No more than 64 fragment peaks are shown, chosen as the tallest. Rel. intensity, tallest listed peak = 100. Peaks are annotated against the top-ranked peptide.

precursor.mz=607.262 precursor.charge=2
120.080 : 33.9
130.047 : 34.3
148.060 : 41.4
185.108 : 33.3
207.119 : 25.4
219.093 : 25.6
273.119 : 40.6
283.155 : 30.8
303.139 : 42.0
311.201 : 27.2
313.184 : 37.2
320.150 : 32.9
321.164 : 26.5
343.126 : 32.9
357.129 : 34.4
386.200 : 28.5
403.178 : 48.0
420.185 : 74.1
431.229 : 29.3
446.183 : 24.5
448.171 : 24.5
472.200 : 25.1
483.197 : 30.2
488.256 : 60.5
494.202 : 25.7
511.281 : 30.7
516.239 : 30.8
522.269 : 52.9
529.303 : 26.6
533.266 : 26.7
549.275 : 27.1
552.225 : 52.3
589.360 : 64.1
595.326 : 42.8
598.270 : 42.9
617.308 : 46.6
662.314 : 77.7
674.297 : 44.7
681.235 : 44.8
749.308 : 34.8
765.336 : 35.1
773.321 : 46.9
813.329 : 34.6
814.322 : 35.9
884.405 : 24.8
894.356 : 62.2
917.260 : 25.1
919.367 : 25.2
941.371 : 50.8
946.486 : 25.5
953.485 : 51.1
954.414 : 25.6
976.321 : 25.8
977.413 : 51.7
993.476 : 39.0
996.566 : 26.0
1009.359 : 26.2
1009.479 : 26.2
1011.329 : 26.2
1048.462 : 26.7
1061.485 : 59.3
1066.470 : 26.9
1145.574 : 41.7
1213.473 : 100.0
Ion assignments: 148.060 = y1 +E, 219.093 = y2 +A, 320.150 = y3 +T, 681.235 = y6 +ECE, 420.185 = b5, 533.266 = b6 +I, 662.314 = b7 +E, 765.336 = b8 +C, 894.356 = b9 +E, 1066.470 = b11 +TA, 130.047 = y1-H2O, 977.413 = b10-H2O, 1048.462 = b11-H2O, 207.119 = a2, 598.270 = p-H2O(2+), 273.119 = SGGA internal, 120.080 = imm. F
Best candidate: FSGGAIECETAE (prob. 99%)
Modifications: none | Formula: C50H76N12O21S | Bond coverage: 7 of 11 | Source protein: Serotransferrin (TF, Q29443) | Taxon: Bos taurus | Precursor neutral mass: 1212.509 Da | Residues the ladder does not order: F1-A5

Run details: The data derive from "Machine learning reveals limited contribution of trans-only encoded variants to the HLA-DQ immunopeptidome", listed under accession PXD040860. Sample species: Homo sapiens. Sample conditions: run type: fraction series; strain: IHW09075; material: HLA-homozygous B lymphoblastoid cells; medium: RPMI with 15% fetal bovine serum and sodium pyruvate; extract: HLA-DQ-bound peptides (SPVL3 antibody affinity eluate); fraction: RP-HPLC fraction 18. No protease step here; the peptides were measured undigested. Acquisition was done on TripleTOF 5600.